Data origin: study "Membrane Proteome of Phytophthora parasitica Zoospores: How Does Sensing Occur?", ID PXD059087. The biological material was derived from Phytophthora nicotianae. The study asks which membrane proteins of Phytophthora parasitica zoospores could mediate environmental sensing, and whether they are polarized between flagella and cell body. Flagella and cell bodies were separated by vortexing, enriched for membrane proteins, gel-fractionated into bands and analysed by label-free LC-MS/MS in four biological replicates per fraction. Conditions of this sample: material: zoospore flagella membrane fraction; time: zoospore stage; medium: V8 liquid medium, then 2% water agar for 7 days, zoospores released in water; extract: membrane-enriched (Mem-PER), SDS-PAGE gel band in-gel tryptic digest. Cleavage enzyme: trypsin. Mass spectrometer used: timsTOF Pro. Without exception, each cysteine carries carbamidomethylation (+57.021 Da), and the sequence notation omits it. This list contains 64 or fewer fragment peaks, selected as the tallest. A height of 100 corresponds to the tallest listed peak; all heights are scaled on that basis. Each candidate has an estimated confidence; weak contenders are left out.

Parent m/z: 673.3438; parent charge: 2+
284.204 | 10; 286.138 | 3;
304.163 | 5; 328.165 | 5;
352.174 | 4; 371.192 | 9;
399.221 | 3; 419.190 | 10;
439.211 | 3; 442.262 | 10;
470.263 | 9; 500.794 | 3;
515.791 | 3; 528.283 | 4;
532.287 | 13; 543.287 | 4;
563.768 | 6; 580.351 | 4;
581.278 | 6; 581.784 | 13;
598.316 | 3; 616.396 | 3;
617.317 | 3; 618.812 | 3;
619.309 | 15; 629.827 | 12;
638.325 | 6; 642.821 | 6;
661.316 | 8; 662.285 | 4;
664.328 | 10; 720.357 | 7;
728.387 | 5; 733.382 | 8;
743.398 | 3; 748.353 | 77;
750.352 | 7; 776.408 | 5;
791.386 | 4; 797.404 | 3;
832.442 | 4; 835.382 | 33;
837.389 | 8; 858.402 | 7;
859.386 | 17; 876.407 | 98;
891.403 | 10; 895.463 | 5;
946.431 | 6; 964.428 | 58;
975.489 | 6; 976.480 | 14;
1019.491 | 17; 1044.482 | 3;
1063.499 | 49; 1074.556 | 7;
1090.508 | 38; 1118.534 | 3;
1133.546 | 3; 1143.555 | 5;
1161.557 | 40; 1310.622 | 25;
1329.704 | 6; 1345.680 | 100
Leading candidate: ALADVQSELDER
Confidence in the match: good
Mods: none; Mass error: +15.5 ppm; Matched intensity: 39%; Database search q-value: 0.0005; Order not fixed by the main ion series: A1-L2, E8-L9, E11-R12
Fragment assignments:
284.204 | 10 "?"; 286.138 | 3 "?";
304.163 | 5 "y2"; 328.165 | 5 "?";
352.174 | 4 "?"; 371.192 | 9 "b4";
399.221 | 3 "?"; 419.190 | 10 "y3";
439.211 | 3 "?"; 442.262 | 10 "?";
470.263 | 9 "b5"; 500.794 | 3 "?";
515.791 | 3 "?"; 528.283 | 4 "?";
532.287 | 13 "?"; 543.287 | 4 "?";
563.768 | 6 "?"; 580.351 | 4 "?";
581.278 | 6 "y10^2"; 581.784 | 13 "?";
598.316 | 3 "b6"; 616.396 | 3 "?";
617.317 | 3 "?"; 618.812 | 3 "?";
619.309 | 15 "?"; 629.827 | 12 "?";
638.325 | 6 "?"; 642.821 | 6 "?";
661.316 | 8 "y5"; 662.285 | 4 "?";
664.328 | 10 "p-H2O^2"; 720.357 | 7 "?";
728.387 | 5 "?"; 733.382 | 8 "?";
743.398 | 3 "?"; 748.353 | 77 "y6";
750.352 | 7 "?"; 776.408 | 5 "?";
791.386 | 4 "?"; 797.404 | 3 "?";
832.442 | 4 "?"; 835.382 | 33 "?";
837.389 | 8 "?"; 858.402 | 7 "y7-H2O";
859.386 | 17 "y7-NH3"; 876.407 | 98 "y7";
891.403 | 10 "?"; 895.463 | 5 "?";
946.431 | 6 "?"; 964.428 | 58 "?";
975.489 | 6 "y8"; 976.480 | 14 "?";
1019.491 | 17 "?"; 1044.482 | 3 "?";
1063.499 | 49 "?"; 1074.556 | 7 "?";
1090.508 | 38 "y9"; 1118.534 | 3 "?";
1133.546 | 3 "?"; 1143.555 | 5 "?";
1161.557 | 40 "y10"; 1310.622 | 25 "?";
1329.704 | 6 "?"; 1345.680 | 100 "?"